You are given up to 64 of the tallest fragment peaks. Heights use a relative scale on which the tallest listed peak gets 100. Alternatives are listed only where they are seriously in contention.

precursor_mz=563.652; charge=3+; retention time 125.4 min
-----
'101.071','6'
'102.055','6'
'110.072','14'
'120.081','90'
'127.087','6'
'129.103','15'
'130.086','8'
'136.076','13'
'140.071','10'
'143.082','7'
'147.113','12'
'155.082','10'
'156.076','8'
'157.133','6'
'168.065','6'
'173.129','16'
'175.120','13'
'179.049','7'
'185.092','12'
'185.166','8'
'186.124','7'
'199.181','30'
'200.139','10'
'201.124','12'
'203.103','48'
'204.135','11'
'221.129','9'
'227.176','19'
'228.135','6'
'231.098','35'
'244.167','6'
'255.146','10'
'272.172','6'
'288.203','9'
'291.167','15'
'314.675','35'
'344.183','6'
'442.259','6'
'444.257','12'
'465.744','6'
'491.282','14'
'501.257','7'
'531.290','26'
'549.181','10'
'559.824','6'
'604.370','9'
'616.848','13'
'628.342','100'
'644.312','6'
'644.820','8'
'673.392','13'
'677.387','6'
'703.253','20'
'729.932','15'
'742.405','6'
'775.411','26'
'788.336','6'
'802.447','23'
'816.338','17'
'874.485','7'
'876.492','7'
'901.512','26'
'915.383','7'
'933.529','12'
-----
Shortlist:
- TELINK(+57.02)TDLLSLSGK | 75%
Fragment ions:
-----
'101.071','6' ?
'102.055','6' imm. E
'110.072','14' ?
'120.081','90' ?
'127.087','6' ?
'129.103','15' y1-H2O
'130.086','8' y1-NH3
'136.076','13' ?
'140.071','10' ?
'143.082','7' ?
'147.113','12' y1
'155.082','10' ?
'156.076','8' ?
'157.133','6' ?
'168.065','6' ?
'173.129','16' ?
'175.120','13' ?
'179.049','7' ?
'185.092','12' ?
'185.166','8' ?
'186.124','7' y2-H2O
'199.181','30' ?
'200.139','10' ?
'201.124','12' ?
'203.103','48' a2
'204.135','11' y2
'221.129','9' ?
'227.176','19' ?
'228.135','6' ?
'231.098','35' b2
'244.167','6' ?
'255.146','10' ?
'272.172','6' ?
'288.203','9' ?
'291.167','15' y3
'314.675','35' ?
'344.183','6' b3
'442.259','6' ?
'444.257','12' ?
'465.744','6' ?
'491.282','14' y5
'501.257','7' ?
'531.290','26' ?
'549.181','10' ?
'559.824','6' y10(2+)
'604.370','9' y6
'616.848','13' y11(2+)
'628.342','100' ?
'644.312','6' ?
'644.820','8' ?
'673.392','13' y12(2+)
'677.387','6' ?
'703.253','20' ?
'729.932','15' y13(2+)
'742.405','6' ?
'775.411','26' ?
'788.336','6' ?
'802.447','23' ?
'816.338','17' ?
'874.485','7' ?
'876.492','7' ?
'901.512','26' ?
'915.383','7' ?
'933.529','12' y9
-----

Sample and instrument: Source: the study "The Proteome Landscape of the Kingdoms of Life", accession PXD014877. The sample: organism: Gallus gallus; fraction: high-pH fraction 7. The proteins underwent trypsin digestion. The instrument was Q Exactive, and the fragmentation method was HCD.